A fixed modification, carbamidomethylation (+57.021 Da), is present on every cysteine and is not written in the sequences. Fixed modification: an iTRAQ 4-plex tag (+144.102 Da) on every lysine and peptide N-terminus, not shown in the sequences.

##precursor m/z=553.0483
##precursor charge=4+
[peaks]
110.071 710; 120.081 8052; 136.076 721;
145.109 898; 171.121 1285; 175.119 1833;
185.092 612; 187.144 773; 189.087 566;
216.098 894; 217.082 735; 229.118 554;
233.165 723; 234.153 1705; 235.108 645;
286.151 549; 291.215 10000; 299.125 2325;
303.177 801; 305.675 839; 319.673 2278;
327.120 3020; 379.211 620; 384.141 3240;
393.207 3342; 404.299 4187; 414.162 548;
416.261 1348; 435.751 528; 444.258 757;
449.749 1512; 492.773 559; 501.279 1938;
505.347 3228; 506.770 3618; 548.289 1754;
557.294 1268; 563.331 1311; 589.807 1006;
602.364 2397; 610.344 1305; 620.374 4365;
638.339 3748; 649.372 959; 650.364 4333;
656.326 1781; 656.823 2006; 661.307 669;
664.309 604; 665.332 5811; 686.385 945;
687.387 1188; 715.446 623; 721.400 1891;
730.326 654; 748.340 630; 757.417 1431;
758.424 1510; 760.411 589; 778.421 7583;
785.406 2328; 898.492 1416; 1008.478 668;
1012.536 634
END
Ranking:
- LNEHFLNTTDFLDTIK, firm, 99%
Modifications: only the fixed ones; Explained intensity: 60%; Backbone bonds with an ion: 11 of 15; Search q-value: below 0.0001; Protein match: Isocitrate dehydrogenase [NADP], mitochondrial (Idh2, P54071)
Identified fragments:
y1 291.215
y2 404.299
y3 505.347
y4 620.374
b3 501.279
b4 638.339
b4²⁺ 319.673
b5 785.406
b5²⁺ 393.207
b6 898.492
b6²⁺ 449.749
b7 1012.536
b7²⁺ 506.770
b8²⁺ 557.294
b10²⁺ 665.332
y4-H2O 602.364
y5-H2O 715.446
b8-H2O²⁺ 548.289
b10-H2O²⁺ 656.326
b10-NH3²⁺ 656.823
a4 610.344
a5 757.417
internal-TD-CO 189.087
internal-NT 216.098
internal-TD 217.082
internal-LD 229.118
H immonium 110.071
F immonium 120.081
whole tag 145.109

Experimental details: Species of origin: Mus musculus. Proteolysis: trypsin. Mass spectrometer used: Q Exactive.